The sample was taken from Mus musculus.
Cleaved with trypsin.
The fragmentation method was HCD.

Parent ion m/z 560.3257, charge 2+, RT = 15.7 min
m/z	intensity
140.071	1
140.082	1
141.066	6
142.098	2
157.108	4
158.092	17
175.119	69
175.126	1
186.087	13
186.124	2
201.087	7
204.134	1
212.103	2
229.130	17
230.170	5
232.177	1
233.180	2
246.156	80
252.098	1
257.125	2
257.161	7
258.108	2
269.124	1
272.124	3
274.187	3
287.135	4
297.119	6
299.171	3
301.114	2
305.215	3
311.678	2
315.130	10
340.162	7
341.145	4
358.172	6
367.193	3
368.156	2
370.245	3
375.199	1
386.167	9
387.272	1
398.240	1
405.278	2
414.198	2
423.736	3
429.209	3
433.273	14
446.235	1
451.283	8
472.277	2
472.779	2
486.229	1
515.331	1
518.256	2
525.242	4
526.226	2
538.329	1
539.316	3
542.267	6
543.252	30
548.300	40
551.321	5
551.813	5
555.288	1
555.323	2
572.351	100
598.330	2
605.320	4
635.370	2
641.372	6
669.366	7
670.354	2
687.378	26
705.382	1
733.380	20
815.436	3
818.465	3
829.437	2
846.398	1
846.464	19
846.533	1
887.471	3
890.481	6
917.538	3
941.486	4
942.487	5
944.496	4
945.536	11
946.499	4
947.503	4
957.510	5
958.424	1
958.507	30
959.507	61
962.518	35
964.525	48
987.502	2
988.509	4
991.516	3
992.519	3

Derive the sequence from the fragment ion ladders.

Precursor m/z 560.3257 at 2+ works out to 1118.637 Da neutral mass.

Reading the y ions from the C-terminus, with water plus a proton (19.018) as the start:
y1 175.119: +156.101 = R
y2 274.187: +99.068 = V
y3 387.272: +113.085 = L/I
y4 515.331: +128.059 = Q
y5 572.351: +57.020 = G
y6 687.378: +115.027 = a gap consistent with D
Last y ion to whole peptide (MH+): 432.27 = Q with the terminal +304.21

b series from the N-terminal end, starting value H+ (1.007):
b1 433.273: +432.266 = Q with the terminal +304.21
b2 548.300: +115.027 = a gap consistent with D
b3 605.320: +57.020 = G
b4 733.380: +128.060 = Q
b5 846.464: +113.084 = L/I
b6 945.536: +99.072 = V
Gap between the last b ion and the whole peptide (MH+, less water): 156.10 = R

These singly charged ions give only part of the sequence: [+304.2071]-Q(115.027 Da)GQLVR. Read L as L or I.

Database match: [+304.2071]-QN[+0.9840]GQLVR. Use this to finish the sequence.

N[+0.9840] accounts for the 115.027 gap (calc. 115.027).
Whole peptide: calculated 1118.637 Da, measured 1118.637.

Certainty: very high, 99%
Fragment ions:
| m/z | ion |
|---|---|
| 157.108 | y1-H2O |
| 158.092 | y1-NH3 |
| 175.119 | y1 |
| 257.161 | y2-NH3 |
| 274.187 | y2 |
| 299.171 | int. GQL |
| 301.114 | int. N[+0.9840]GQ |
| 305.215 | intact tag |
| 370.245 | y3-NH3 |
| 387.272 | y3 |
| 398.240 | int. GQLV |
| 405.278 | a1 |
| 414.198 | int. N[+0.9840]GQL |
| 433.273 | b1 |
| 515.331 | y4 |
| 548.300 | b2 |
| 551.321 | p-H2O²⁺ |
| 551.813 | p-NH3²⁺ |
| 555.323 | y5-NH3 |
| 572.351 | y5 |
| 605.320 | b3 |
| 670.354 | y6-NH3 |
| 687.378 | y6 |
| 705.382 | a4 |
| 733.380 | b4 |
| 818.465 | a5 |
| 829.437 | b5-NH3 |
| 846.464 | b5 |
| 917.538 | a6 |
| 945.536 | b6 |